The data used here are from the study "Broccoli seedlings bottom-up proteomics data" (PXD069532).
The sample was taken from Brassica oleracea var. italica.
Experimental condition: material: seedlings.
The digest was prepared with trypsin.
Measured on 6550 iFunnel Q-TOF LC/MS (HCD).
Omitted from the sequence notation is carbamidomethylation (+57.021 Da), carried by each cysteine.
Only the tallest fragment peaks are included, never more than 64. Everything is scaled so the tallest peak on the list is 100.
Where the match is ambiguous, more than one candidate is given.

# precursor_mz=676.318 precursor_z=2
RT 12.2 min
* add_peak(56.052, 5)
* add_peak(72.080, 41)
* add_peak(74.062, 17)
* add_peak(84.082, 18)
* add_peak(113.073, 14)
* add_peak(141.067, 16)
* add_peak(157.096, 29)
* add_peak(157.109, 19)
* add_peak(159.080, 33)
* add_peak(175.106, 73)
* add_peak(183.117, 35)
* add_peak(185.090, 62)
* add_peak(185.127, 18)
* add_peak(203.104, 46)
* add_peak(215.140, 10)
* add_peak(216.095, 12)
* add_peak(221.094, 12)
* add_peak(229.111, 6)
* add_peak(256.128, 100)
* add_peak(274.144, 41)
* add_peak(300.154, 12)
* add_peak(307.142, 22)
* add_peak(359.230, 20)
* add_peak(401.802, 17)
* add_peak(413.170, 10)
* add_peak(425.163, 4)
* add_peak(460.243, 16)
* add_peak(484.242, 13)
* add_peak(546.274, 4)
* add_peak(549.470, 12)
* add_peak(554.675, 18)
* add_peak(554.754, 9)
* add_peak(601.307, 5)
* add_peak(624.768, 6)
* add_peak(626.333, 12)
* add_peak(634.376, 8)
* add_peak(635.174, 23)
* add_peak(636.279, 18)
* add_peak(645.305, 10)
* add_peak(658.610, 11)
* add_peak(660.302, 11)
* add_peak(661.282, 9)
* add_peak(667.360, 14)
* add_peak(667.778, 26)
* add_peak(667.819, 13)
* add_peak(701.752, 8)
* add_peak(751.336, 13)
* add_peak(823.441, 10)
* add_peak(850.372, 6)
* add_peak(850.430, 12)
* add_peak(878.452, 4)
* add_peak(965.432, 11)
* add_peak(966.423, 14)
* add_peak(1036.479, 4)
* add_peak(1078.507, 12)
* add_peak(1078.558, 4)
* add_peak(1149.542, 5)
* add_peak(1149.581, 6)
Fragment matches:
m/z 72.080: Imm-V
m/z 74.062: a1
m/z 84.082: Imm-K-17
m/z 175.106: a2
m/z 185.090: b2-18
m/z 203.104: b2
m/z 256.128: b3-18
m/z 274.144: b3
m/z 307.142: y2
m/z 484.242: b5-18
m/z 667.819: precursor-17^2
m/z 751.336: y6
m/z 965.432: y8
m/z 1078.507: y9
m/z 1149.542: y10
Peptide candidates:
* TTALDVDESICK (very likely, 90%)
Modified residues: only the fixed ones | Calculated monoisotopic mass: 1350.6337 Da | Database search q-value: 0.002 | Protein match: Small ribosomal subunit protein uS15 N-terminal domain-containing protein (BOLC4T22250H, A0A3P6CAY6) | Precursor neutral mass: 1350.621 Da